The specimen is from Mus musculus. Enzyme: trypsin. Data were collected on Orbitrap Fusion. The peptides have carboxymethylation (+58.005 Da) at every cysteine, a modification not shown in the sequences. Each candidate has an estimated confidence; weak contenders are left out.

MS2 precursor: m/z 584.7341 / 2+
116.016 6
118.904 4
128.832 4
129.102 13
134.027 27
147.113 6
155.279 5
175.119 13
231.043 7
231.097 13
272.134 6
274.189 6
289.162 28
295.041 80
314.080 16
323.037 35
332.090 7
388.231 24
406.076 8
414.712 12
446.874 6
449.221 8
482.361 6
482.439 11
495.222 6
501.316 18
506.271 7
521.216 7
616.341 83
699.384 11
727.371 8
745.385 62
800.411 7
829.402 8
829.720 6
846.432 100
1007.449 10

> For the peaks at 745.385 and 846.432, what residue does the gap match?
Observed 101.047, residue mass 101.048, matched to threonine (T).

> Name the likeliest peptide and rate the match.
CCTES[Formyl]LVNR [probable, 90%]

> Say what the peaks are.
846.43 is y7+; 616.34 is y5+; 295.04 is a2+; 745.39 is y6+; 323.04 is b2+; 289.16 is y2+; 134.03 is a1+; 388.23 is y3+; 501.32 is y4+; 175.12 is y1+; 231.10 is internal TE; 414.71 is y7-H2O++; 1007.45 is y8+; 406.08 is b3-H2O+; 727.37 is y6-H2O+; 829.40 is y7-NH3+; 272.13 is y2-NH3+; 495.22 is y8-H2O++